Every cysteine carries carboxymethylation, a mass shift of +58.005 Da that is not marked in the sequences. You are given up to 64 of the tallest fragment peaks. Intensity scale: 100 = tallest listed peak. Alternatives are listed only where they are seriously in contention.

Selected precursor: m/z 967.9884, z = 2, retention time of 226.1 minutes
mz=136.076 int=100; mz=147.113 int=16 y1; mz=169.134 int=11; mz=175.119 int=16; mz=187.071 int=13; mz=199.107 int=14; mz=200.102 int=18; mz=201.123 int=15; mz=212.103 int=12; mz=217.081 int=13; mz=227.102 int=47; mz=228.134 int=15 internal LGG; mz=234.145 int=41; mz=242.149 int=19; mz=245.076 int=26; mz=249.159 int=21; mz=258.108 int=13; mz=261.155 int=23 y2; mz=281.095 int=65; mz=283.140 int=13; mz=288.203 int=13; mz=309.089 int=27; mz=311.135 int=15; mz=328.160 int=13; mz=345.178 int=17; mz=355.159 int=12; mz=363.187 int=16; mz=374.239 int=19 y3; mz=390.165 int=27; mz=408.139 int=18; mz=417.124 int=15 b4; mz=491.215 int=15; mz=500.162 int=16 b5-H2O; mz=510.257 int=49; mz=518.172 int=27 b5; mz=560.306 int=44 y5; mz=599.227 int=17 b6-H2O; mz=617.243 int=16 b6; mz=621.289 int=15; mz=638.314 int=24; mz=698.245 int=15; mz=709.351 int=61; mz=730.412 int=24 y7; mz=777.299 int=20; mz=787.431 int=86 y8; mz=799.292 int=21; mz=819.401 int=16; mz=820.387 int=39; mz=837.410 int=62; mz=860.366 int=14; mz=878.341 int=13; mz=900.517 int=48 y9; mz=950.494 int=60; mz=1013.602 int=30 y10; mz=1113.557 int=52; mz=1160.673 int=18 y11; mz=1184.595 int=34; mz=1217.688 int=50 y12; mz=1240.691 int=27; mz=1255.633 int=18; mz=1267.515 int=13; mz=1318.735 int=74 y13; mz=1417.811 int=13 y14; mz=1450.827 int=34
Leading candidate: GDEDTVTGFLLGGIGELNK, 99%
PTMs: none | Molecular formula: C84H135N21O31 | Monoisotopic mass: 1933.9633 Da | Intensity explained: 31% | Bonds covered: 13 of 18 | Precursor neutral mass: 1933.962 Da

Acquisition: The study's record names Callithrix jacchus and Mus musculus. Conditions of this sample: health: normal; time: adult; extract: postsynaptic density fraction. Proteins were cut into peptides with trypsin. Setup: Q Exactive HF-X, HCD.